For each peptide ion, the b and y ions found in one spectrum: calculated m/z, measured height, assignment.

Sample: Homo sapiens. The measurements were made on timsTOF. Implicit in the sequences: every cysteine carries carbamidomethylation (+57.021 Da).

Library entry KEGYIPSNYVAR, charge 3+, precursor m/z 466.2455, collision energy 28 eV
246.156 34 y2
258.145 72 b2
315.166 25 b3
345.224 76 y3
403.711 85 y7++
445.224 35 b8++
460.253 53 y8++
478.230 84 b4
508.288 46 y4
591.314 99 b5
622.331 100 y5
709.363 78 y6
775.398 62 b7
806.416 62 y7
889.441 38 b8

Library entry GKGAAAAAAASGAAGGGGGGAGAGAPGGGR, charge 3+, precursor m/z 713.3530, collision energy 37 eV
243.145 32 b3
286.151 27 y7++
289.162 32 y3
314.182 16 b4
346.183 23 y4
414.222 24 b11++
442.733 59 b12++
443.236 74 y5
456.257 15 b6
471.231 15 y13++
478.251 45 b13++
499.742 30 y14++
513.770 21 b14++
514.273 13 y6
527.294 22 b7
528.253 34 y15++
556.763 26 y16++
570.791 20 b16++
571.295 100 y7
592.282 28 y17++
598.331 22 b8
627.813 32 b18++
642.332 39 y8
656.311 25 y19++
656.324 26 b19++
669.368 18 b9
684.834 21 b20++
699.353 34 y9
699.827 31 y20++
720.353 25 b21++
740.405 15 b10
748.864 23 b22++
770.390 24 y10
827.412 18 y11
827.437 18 b11
884.433 25 y12
884.458 35 b12
941.455 17 y13
955.496 28 b13
998.476 20 y14
1026.533 31 b14
1055.498 10 y15
1083.554 22 b15
1112.519 27 y16
1140.576 19 b16
1183.556 9 y17
1254.593 30 y18
1311.615 11 y19

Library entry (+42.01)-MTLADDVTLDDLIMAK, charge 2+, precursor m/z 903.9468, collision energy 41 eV
349.190 25 y3
388.190 38 b3
459.227 100 b4
462.274 18 y4
574.254 16 b5
575.359 20 y5
689.281 45 b6
690.385 15 y6
788.349 21 b7
805.412 27 y7
918.496 13 y8
1019.544 26 y9
1233.640 23 y11
1348.667 17 y12
1419.704 53 y13
1458.703 13 b13
1532.788 43 y14

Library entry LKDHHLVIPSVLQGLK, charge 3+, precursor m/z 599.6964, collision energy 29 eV
317.218 28 y3
329.218 14 y6++
357.213 50 b3
372.711 64 b6++
421.261 100 y8++
422.245 55 b7++
477.803 42 y9++
478.787 61 b8++
494.272 30 b4
558.361 22 y5
570.830 39 b10++
620.364 36 b11++
631.331 26 b5
657.429 35 y6
740.935 36 b13++
744.415 35 b6
744.461 28 y7
769.446 54 b14++
778.451 29 y14++
841.514 83 y8
842.499 16 y15++
843.484 32 b7
954.598 13 y9
956.568 88 b8
1053.667 21 y10
1166.751 29 y11
1352.805 26 b12

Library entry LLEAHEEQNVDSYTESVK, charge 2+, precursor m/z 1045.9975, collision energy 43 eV
356.218 68 b3
427.255 100 b4
564.314 89 b5
693.357 70 b6
928.426 48 y8
1141.537 67 y10
1163.569 57 b10

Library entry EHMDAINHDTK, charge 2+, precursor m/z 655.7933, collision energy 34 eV
267.109 58 b2
398.149 31 b3
500.246 46 y4
513.176 40 b4
584.213 38 b5
614.289 83 y5
697.297 37 b6
727.373 52 y6
798.410 20 y7
811.340 33 b7
913.437 84 y8
948.399 29 b8
1044.478 100 y9
1063.426 34 b9
1164.474 63 b10

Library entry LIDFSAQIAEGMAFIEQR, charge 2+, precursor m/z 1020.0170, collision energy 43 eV
303.178 61 y2
342.202 77 b3
432.220 83 y3
489.271 84 b4
545.304 83 y4
576.303 43 b5
647.340 78 b6
692.373 45 y5
763.410 73 y6
775.398 30 b7
888.483 100 b8
894.450 52 y7
951.472 91 y8
959.520 28 b9
1080.514 39 y9
1088.562 36 b10
1151.551 77 y10
1264.635 54 y11
1347.661 45 b13
1392.694 30 y12
1463.731 59 y13
1494.730 40 b14
1550.763 41 y14

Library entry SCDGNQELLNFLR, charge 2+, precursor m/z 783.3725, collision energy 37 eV
248.070 23 b2
288.203 88 y2
363.097 25 b3
420.118 22 b4
435.271 34 y3
534.161 14 b5
549.314 100 y4
662.220 15 b6
662.398 53 y5
775.482 54 y6
791.262 14 b7
904.346 23 b8
904.525 54 y7
1017.431 16 b9
1032.584 20 y8
1131.474 13 b10
1146.627 11 y9
1203.648 21 y10
1278.542 16 b11
1318.675 14 y11
1391.626 12 b12

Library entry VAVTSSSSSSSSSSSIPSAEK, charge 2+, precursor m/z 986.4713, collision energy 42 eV
270.181 42 b3
458.261 48 b5
531.277 100 y5
545.293 20 b6
644.361 16 y6
731.393 37 y7
806.389 28 b9
905.457 16 y9
1067.485 31 b12
1079.521 39 y11
1166.554 29 y12
1241.549 14 b14
1253.586 18 y13
1441.665 22 b16
1514.682 33 y16
1538.718 21 b17
1601.714 12 y17

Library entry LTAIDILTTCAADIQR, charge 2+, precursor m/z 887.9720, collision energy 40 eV
215.139 31 b2
286.176 22 b3
303.178 23 y2
399.260 22 b4
416.262 45 y3
514.287 38 b5
531.289 33 y4
602.326 20 y5
627.371 88 b6
673.363 55 y6
740.455 40 b7
833.393 62 y7
841.503 20 b8
934.441 44 y8
942.551 10 b9
1035.489 100 y9
1102.581 8 b10
1148.573 57 y10
1173.618 9 b11
1244.656 9 b12
1261.657 17 y11
1359.682 5 b13
1376.684 15 y12
1489.768 5 y13
1560.805 8 y14
1600.825 4 b15

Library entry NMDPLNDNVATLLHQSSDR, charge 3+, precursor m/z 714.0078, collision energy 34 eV
246.091 33 b2
361.118 89 b3
365.167 60 y6++
377.178 44 y3
421.709 57 y7++
458.170 60 b4
464.210 26 y4
528.775 73 y9++
564.294 86 y10++
571.254 42 b5
592.269 32 y5
670.849 27 y12++
728.363 56 y13++
729.327 52 y6
785.384 87 y14++
841.926 60 y15++
842.411 52 y7
890.453 100 y16++
914.367 17 b8
947.966 97 y17++
955.496 22 y8
983.452 22 b18++
1013.436 18 b9
1056.543 31 y9
1127.580 51 y10
1226.649 28 y11
1569.762 43 y14